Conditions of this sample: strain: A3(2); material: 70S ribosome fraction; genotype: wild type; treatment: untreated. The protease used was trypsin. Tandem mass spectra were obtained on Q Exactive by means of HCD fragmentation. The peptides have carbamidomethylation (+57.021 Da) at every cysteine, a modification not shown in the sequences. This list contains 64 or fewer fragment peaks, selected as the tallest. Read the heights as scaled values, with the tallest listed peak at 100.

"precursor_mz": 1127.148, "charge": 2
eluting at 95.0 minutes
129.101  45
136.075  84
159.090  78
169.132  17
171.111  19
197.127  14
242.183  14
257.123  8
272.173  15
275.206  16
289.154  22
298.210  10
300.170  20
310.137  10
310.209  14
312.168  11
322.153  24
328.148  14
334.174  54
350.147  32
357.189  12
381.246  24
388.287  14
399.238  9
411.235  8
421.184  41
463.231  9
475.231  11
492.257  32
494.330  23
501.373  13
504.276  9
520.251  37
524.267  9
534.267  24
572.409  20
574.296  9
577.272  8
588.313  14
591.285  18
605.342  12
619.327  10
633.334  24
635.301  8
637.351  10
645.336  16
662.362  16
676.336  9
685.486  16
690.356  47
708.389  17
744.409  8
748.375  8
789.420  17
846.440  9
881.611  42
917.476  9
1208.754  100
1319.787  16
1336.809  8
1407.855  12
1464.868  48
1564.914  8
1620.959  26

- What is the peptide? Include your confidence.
  VAYWLGVGAQPTEPVLAILKK, 99%

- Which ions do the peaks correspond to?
  129.101 y1-H2O
136.075 immonium Y
159.090 immonium W
169.132 internal PV-CO
171.111 b2
197.127 internal PV
242.183 internal LK
257.123 internal GAQ
272.173 internal WL-CO
275.206 y2
298.210 internal LAI
300.170 internal WL
310.137 internal PTE-H2O
310.209 internal PVL
322.153 internal YW-CO
328.148 internal PTE
334.174 b3
350.147 internal YW
357.189 internal WLG
381.246 internal PVLA
388.287 y3
421.184 internal AYW
463.231 internal YWL
492.257 a4
494.330 internal PVLAI
501.373 y4
520.251 b4
524.267 internal PTEPV
534.267 internal AYWL
572.409 y5
605.342 a5
633.334 b5
637.351 internal PTEPVL
662.362 a6
685.486 y6
690.356 b6
789.420 b7
846.440 b8
881.611 y8
917.476 b9
1208.754 y11
1319.787 y12-NH3
1336.809 y12
1407.855 y13
1464.868 y14
1620.959 y16

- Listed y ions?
  y2, y3, y4, y5, y6, y8, y11, y12, y13, y14 and y16.

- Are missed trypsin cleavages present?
  Yes: after K20 (1 in all).

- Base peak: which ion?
  The peak at m/z 1208.754 is y11: the last 11 residues (PTEPVLAILKK), charge 1+.